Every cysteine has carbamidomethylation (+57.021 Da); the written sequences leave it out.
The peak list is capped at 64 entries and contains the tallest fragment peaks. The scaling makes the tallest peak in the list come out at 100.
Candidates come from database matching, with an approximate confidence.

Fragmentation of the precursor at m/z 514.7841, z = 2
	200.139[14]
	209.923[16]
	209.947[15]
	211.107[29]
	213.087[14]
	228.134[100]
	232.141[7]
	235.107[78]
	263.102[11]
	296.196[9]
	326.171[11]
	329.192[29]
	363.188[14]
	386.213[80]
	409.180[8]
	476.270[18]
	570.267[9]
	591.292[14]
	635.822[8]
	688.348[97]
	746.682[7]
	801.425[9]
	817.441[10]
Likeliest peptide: LNIPDLSEK (prob. 0.99)
Modified residues: none | Formula: C45H77N11O16 | Error: -1.3 ppm | Bond coverage: 5 of 8 | Neutral mass: 1027.554 Da | Termini: one end was not made by the enzyme
Ion assignments: [(228.13, "b2"), (688.35, "y6"), (211.11, "b2-NH3"), (476.27, "y4"), (213.09, "int. PD"), (200.14, "a2"), (363.19, "y3"), (591.29, "y5"), (326.17, "int. IPD"), (801.43, "y7")]

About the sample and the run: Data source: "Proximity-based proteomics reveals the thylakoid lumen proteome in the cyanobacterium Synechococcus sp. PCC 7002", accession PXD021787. The study's record names Synechococcus sp. and Picosynechococcus sp. PCC 7002. APEX2 proximity labelling was used to map the thylakoid lumen proteome of the cyanobacterium Synechococcus sp. PCC 7002. Biotinylated proteins from cells expressing lumen-targeted PsbU-APEX2 were compared with those from cells expressing cytoplasmic GFP-APEX2 (two independent samples each) by label-free proteomics. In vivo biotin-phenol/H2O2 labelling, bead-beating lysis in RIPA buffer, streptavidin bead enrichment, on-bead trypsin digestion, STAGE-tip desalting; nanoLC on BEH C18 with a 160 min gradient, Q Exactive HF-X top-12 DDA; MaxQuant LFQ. Sample details: strain: PCC 7002; material: cells; medium: A+ medium, 37 °C, continuous light; treatment: biotin-phenol 2.5 mM 30 min then H2O2 10 mM 1 min (APEX2 labelling); extract: streptavidin enrichment of biotinylated proteins, on-bead trypsin digest. The digest was prepared with trypsin. Instrument = Q Exactive HF-X. Processing: isotope clusters collapsed and converted to charge 1; other peaks left as measured.